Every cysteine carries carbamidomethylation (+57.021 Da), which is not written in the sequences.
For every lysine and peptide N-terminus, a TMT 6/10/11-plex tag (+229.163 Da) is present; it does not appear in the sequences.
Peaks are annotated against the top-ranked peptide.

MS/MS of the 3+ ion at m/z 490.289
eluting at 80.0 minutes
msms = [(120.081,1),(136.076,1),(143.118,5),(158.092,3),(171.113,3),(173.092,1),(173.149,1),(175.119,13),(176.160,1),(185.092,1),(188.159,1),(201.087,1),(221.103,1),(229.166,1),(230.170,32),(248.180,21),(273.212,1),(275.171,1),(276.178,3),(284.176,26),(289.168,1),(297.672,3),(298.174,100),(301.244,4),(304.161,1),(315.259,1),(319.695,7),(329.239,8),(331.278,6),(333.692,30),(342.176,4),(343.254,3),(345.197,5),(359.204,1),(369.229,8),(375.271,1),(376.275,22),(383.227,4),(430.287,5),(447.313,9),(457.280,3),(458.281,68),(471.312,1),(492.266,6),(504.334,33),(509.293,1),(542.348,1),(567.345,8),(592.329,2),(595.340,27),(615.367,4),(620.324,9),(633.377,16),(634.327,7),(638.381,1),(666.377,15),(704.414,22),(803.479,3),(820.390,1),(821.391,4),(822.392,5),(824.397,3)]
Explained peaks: 376.28 (y1 +K) | 447.31 (y2 +A) | 504.33 (y3 +G) | 633.38 (y4 +E) | 704.41 (y5 +A) | 803.48 (y6 +V) | 329.24 (b1 +V) | 458.28 (b2 +E) | 595.34 (b3 +H) | 298.17 (b3^2+) | 666.38 (b4 +A) | 333.69 (b4^2+) | 383.23 (b5^2+ +V) | 615.37 (y4-18) | 289.17 (b3-18^2+) | 301.24 (a1) | 430.29 (a2) | 567.35 (a3) | 638.38 (a4) | 143.12 (AV-28 internal) | 171.11 (AV internal) | 173.09 (AE-28 internal) | 201.09 (AE internal) | 230.17 (tag ion)
Plausible peptides:
1) VEHAVAEGAK, probability 99%
PTMs: only the fixed ones; Backbone bonds with an ion: 9 of 9; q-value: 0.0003; Source protein: Serine/threonine-protein kinase N1 (PKN1, Q16512); Location: 224-233; Protein's organism: Homo sapiens; Residues whose order the peaks leave open: none

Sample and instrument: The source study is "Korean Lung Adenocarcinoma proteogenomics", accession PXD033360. Species of origin: Homo sapiens. Sample details: material: lung tissue; clinical group: never-smoker lung adenocarcinoma without EGFR or ALK alteration; extract: tryptic peptides, high-pH reversed-phase fraction, global proteome; fraction: 6. The peptides come from proteins digested with trypsin. Precursors were fragmented using HCD; instrument: Q Exactive.